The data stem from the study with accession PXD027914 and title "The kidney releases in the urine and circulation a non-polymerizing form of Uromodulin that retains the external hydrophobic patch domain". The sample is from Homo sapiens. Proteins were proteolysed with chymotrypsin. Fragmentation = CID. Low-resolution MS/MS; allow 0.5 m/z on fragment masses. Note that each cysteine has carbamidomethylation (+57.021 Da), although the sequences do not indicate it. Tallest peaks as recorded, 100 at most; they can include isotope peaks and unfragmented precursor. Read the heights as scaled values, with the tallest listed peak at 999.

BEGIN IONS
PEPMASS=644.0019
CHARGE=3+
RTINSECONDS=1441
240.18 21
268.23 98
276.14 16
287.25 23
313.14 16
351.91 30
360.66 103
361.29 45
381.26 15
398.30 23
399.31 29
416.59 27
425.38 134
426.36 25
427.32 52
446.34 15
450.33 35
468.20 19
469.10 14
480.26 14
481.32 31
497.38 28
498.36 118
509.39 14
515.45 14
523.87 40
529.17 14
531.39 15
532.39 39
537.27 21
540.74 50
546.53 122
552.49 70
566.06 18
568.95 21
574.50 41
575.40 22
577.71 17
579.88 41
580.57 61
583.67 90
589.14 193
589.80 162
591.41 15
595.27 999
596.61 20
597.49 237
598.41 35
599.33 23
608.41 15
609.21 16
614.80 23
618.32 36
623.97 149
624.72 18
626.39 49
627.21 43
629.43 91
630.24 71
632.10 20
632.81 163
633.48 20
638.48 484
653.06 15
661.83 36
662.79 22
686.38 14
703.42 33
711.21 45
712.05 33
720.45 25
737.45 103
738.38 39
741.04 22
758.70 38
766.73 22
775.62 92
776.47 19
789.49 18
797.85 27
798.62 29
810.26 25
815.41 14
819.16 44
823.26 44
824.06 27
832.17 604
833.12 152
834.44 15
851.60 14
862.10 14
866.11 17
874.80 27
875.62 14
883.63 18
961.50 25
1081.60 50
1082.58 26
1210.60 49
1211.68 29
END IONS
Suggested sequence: [-17.0265]-QRIKVENTEENRRQF
Probability correct: 99%
Mods: cyclisation to pyroglutamate on the N-terminus | Theoretical neutral mass: 1928.9817 Da | Explained intensity: 29% | Organism: Homo sapiens | Order not shown by the fragments: Q1-R2, K4-V5, N7-E9, N11-R12, Q14-F15
Ions assigned: 240.18 = a2+; 268.23 = b2+; 360.66 = y8+++ or y5++; 425.38 = y6++; 450.33 = y3+; 546.53 = b13+++; 597.49 = y9++; 661.83 = y10++; 737.45 = b6+; 738.38 = b6+ isotope; 741.04 = b12++; 775.62 = y12++; 819.16 = b13++; 832.17 = y13++; 1081.60 = b9+; 1082.58 = b9+ isotope; 1210.60 = b10+; 1211.68 = b10+ isotope